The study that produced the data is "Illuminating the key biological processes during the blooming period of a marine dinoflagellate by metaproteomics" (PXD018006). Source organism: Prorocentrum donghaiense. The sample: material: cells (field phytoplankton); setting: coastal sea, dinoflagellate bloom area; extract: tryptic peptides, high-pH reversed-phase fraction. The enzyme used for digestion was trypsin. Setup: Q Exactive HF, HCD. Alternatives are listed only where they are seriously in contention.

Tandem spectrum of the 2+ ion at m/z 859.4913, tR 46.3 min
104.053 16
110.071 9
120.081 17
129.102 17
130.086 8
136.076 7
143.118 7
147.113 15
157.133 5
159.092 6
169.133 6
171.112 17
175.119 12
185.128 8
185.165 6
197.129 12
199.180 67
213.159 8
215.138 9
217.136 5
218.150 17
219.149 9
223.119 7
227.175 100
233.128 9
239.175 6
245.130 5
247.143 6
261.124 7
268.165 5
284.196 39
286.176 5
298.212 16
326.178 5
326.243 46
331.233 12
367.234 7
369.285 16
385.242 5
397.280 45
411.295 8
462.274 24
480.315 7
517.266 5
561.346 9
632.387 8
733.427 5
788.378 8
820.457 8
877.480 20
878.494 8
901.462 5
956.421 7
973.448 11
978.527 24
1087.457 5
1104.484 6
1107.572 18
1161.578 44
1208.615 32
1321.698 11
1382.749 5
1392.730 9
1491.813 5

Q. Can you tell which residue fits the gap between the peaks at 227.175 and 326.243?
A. gap=99.068; residue=valine (V); residue mass=99.068

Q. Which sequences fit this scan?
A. LIVALTETGSTAVMLAK
Probability: 99%
Lower-ranked matches: none

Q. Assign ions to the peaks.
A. y1 147.113 | y2 218.150 | y3 331.233 | y4 462.274 | y5 561.346 | y7 733.427 | y8 820.457 | y9 877.480 | y10 978.527 | y11 1107.572 | y12 1208.615 | y13 1321.698 | y14 1392.730 | y15 1491.813 | b2 227.175 | b3 326.243 | b4 397.280 | y1-H2O 129.102 | y1-NH3 130.086 | a2 199.180 | a4 369.285 | internal VA-CO 143.118 | internal AL-CO 157.133 | internal VA 171.112 | internal AL 185.128 | internal IV-CO 185.165 | internal LT-H2O 197.129 | internal IV 213.159 | internal LT 215.138 | internal ML-CO 217.136 | internal ML 245.130 | internal ALT-H2O 268.165 | internal IVA 284.196 | internal ALT 286.176 | internal VALT 385.242 | M immonium 104.053

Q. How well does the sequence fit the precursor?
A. Theoretical m/z 859.4921; mass error -0.9 ppm.

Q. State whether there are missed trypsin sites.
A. None.

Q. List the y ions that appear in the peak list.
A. y1, y2, y3, y4, y5, y7, y8, y9, y10, y11, y12, y13, y14 and y15.

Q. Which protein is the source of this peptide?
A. Pyruvate kinase (PCOR1329_LOCUS84271, A0ABN9YET0, Prorocentrum cordatum), residues 432 to 448; the same sequence is also encoded elsewhere (other genes: 1).